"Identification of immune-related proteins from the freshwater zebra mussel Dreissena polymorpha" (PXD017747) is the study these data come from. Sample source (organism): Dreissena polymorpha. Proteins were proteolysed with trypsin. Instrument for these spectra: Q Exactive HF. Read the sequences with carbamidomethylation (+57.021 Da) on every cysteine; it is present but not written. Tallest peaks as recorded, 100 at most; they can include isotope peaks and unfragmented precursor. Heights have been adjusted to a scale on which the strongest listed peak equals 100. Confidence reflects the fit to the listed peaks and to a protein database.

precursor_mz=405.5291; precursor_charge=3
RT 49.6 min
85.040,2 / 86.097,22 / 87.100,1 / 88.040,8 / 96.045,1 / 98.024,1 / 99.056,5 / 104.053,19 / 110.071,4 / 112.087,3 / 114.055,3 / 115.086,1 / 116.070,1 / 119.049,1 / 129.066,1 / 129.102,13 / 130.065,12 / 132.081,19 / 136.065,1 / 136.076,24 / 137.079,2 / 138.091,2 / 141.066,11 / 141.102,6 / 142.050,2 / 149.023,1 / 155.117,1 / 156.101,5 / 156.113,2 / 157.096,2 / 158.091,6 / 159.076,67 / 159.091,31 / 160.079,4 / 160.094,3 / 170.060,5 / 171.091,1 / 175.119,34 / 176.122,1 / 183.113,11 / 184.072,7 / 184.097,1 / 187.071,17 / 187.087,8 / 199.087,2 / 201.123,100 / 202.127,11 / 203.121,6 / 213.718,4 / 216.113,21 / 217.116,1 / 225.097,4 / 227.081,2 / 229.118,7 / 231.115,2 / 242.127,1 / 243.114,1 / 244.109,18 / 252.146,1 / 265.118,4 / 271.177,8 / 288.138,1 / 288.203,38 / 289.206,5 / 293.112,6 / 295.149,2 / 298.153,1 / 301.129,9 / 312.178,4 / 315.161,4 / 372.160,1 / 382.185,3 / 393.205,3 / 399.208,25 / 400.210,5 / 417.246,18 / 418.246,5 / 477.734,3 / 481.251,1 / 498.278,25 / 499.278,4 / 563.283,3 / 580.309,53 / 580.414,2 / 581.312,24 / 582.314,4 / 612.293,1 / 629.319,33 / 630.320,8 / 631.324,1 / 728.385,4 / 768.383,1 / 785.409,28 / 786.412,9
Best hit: DAGWGVMVSHR (0.99)
Elemental formula: C52H79N17O15S
Calculated monoisotopic mass: 1213.5662 Da
Share of listed intensity explained: 49%
Backbone bonds with an ion: 8 of 10
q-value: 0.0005
Organism: Dreissena polymorpha
Ions assigned: 88.04: a1, 104.05: immonium M, 110.07: immonium H, 112.09: immonium R-NH3, 129.07: internal AG, 129.10: internal GV-CO, 157.10: internal GV, 158.09: y1-NH3, 159.08: a2, 159.09: immonium W, 160.08: a2 M+1, 160.09: immonium W M+1, 175.12: y1, 176.12: y1 M+1, 187.07: b2, 203.12: internal VM-CO, 216.11: internal GW-CO, 217.12: internal GW-CO M+1, 225.10: internal SH, 231.12: internal VM, 244.11: internal GW, 288.14: internal GVM, 295.15: y2-NH3, 301.13: internal GWG, 312.18: y2, 315.16: y5++, 382.19: y3-NH3, 393.21: y7++, 399.21: y3, 400.21: y3 M+1, 477.73: y8-NH3++, 481.25: y4-NH3, 498.28: y4, 499.28: y4 M+1, 612.29: y5-NH3, 629.32: y5, 630.32: y5 M+1, 631.32: y5 M+2, 728.39: y6, 768.38: y7-NH3, 785.41: y7, 786.41: y7 M+1